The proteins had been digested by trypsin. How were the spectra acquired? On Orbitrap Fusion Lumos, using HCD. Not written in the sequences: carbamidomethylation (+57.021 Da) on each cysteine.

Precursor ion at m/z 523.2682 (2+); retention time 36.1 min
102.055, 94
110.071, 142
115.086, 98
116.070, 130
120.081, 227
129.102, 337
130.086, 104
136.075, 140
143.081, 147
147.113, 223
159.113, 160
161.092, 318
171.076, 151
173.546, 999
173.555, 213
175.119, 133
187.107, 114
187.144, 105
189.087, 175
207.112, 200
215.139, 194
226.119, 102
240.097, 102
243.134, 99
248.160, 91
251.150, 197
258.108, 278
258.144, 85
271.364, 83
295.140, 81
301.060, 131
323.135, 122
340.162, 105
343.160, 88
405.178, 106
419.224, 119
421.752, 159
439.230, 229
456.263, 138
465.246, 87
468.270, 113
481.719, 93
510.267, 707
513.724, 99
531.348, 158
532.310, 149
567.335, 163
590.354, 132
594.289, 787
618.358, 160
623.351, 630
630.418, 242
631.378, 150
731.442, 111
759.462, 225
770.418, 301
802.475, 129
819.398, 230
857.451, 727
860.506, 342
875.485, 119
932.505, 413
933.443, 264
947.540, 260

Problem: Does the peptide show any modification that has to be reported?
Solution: Modifications to report: none.

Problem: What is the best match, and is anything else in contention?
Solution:
1. STSFIATYR 0.99

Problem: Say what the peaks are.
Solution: 120.081 -> F immonium, 136.075 -> Y immonium, 161.092 -> a2, 171.076 -> b2-H2O, 175.119 -> y1, 189.087 -> b2, 258.108 -> b3-H2O, 405.178 -> b4-H2O, 439.230 -> y3, 510.267 -> y4, 623.351 -> y5, 770.418 -> y6, 857.451 -> y7

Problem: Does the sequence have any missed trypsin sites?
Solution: There are none.

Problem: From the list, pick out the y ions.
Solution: y1, y3, y4, y5, y6 and y7.